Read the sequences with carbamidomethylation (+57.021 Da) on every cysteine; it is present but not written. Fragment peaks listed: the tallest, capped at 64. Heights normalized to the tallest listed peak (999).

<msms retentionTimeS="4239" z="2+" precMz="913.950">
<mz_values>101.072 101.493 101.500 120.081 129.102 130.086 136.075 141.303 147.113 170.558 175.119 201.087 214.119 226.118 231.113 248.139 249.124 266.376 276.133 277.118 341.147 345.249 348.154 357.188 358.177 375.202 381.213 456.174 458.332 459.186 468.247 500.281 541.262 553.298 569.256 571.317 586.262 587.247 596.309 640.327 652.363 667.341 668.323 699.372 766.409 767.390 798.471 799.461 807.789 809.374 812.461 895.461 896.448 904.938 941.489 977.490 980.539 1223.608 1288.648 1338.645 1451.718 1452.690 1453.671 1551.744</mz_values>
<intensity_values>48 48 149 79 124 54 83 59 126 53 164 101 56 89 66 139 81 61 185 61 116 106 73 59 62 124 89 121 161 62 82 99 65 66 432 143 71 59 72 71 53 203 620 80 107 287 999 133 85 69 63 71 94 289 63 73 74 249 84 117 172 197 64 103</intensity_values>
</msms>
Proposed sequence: QFVNDGGETLVAQSYAK
Estimated probability: 0.99
Mods: none
Chemical formula: C80H123N21O28
Share of listed intensity explained: 37%
Backbone bonds with an ion: 11 of 16
Protein match: Aspartate aminotransferase (AXG93_3384s1440, A0A176WEN9)
Observed mass: 1825.885 Da
Assignments: 147.11 is y1 | 381.21 is y3 | 468.25 is y4 | 596.31 is y5 | 667.34 is y6 | 766.41 is y7 | 980.54 is y9 | 1223.61 is y12 | 1338.65 is y13 | 1452.69 is y14 | 1551.74 is y15 | 276.13 is b2 | 375.20 is b3 | 129.10 is y1-H2O | 130.09 is y1-NH3 | 767.39 is y15-H2O++ | 357.19 is b3-H2O | 358.18 is b3-NH3 | 586.26 is b5-H2O | 587.25 is b5-NH3 | 101.07 is a1 | 248.14 is a2 | 904.94 is precursor-H2O++ | 120.08 is imm(F) | 136.08 is imm(Y)

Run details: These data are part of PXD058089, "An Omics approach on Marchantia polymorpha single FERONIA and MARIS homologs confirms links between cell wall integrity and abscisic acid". Material from Marchantia polymorpha was analysed. Recorded for this sample: run type: fraction series; material: thallus with rhizoids; pooled conditions: Tak-1, Tak-2, Mpfer-1, Mpmri-1; extract: strong cation exchange fractionation; fraction: SCX fraction 5. The enzyme used for digestion was trypsin. Peptides were fragmented with HCD and the spectra were recorded on Q Exactive Plus.